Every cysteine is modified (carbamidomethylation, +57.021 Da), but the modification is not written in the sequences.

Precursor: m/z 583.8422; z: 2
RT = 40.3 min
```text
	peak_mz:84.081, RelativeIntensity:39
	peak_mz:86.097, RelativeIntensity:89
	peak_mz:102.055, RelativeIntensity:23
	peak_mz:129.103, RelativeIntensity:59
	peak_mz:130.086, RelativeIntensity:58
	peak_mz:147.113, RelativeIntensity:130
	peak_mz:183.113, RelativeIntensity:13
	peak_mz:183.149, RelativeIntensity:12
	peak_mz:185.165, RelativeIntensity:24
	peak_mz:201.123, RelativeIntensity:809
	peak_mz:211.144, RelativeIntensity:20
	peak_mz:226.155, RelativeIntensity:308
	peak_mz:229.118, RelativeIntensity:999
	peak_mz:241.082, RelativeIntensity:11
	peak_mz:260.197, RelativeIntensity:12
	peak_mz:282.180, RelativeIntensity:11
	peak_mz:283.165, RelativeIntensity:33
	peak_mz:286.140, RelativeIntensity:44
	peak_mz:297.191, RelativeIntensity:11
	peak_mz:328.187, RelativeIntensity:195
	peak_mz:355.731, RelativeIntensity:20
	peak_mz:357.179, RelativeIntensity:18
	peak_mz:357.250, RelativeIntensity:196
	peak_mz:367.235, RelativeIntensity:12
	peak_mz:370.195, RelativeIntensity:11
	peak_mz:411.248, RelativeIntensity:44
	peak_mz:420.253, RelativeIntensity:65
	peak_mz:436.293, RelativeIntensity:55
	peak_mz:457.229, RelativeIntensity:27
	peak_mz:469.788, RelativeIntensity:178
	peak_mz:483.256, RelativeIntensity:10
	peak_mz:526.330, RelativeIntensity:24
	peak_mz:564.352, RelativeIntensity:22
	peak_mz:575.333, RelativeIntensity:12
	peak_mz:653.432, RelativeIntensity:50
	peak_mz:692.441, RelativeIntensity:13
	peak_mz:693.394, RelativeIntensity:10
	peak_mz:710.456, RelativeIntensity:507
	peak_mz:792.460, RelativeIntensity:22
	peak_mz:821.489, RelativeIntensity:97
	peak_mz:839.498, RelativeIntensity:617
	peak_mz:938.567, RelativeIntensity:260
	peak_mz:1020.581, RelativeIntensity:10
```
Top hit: DLVEGAPKPIK 99%
Modifications: none
Theoretical neutral mass: 1165.6707 Da
Mass error: -0.7 ppm
Intensity explained: 96%
Bonds covered: 8 of 10
Protein match: Large ribosomal subunit protein bL12 (rplL, A0A3G8M2Y0)
Position in protein: 90-100
Observed mass: 1165.670 Da
Order taken from the database: A6-K8
What each peak is: 147.11: y1 | 260.20: y2 | 357.25: y3 | 653.43: y6 | 710.46: y7 | 355.73: y7 2+ | 839.50: y8 | 420.25: y8 2+ | 938.57: y9 | 469.79: y9 2+ | 526.33: y10 2+ | 229.12: b2 | 328.19: b3 | 457.23: b4 | 1020.58: b10 | 129.10: y1-H2O | 130.09: y1-NH3 | 821.49: y8-H2O | 411.25: y8-H2O 2+ | 201.12: a2 | 575.33: p-NH3 2+ | 183.15: int. PI-CO | 211.14: int. PI | 226.16: int. PK | 286.14: int. VEG | 297.19: int. APK | 357.18: int. VEGA | 436.29: int. PKPI | 84.08: Imm-K-NH3 | 86.10: Imm-L/I | 102.06: Imm-E

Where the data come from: The sample was sourced from Methylocystis hydrogenophila. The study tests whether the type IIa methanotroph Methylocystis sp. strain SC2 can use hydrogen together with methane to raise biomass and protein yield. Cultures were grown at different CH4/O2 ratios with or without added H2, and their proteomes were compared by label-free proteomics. Sample conditions: strain: SC2; material: cells. The digesting enzyme was trypsin. The mass spectrometer was Q Exactive.